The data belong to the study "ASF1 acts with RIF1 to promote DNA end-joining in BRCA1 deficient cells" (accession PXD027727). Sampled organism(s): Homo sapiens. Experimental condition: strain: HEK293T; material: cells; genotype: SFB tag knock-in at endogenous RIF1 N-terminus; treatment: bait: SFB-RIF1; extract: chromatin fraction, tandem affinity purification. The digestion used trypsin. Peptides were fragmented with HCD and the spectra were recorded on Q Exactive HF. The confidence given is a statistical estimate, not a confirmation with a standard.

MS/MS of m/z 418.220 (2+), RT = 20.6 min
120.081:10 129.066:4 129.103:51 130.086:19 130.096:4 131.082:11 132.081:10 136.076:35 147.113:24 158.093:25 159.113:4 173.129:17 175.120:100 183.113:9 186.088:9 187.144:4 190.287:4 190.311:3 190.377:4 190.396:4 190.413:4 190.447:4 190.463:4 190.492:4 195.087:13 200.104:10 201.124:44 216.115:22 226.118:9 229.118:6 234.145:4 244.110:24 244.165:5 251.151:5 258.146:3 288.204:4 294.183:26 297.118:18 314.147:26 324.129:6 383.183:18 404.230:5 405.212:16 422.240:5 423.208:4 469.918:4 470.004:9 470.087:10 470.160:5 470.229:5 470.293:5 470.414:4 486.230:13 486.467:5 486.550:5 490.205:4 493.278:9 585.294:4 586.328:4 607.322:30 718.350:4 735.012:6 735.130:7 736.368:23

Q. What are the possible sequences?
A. {"VENAQFK": "99%"}

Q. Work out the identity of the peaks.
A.
120.08	Imm-F
129.10	y1-H2O
130.09	y1-NH3
147.11	y1
201.12	a2
229.12	b2
294.18	y2
314.15	internal NAQ
404.23	y3-H2O
405.21	y3-NH3
422.24	y3
493.28	y4
607.32	y5
718.35	y6-H2O
736.37	y6

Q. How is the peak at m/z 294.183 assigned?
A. The m/z 294.183 peak is y2, meaning the last 2 residues (FK), charge 1+.

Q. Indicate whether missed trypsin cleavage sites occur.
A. No, none.

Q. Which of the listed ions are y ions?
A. y1, y2, y3, y4, y5 and y6.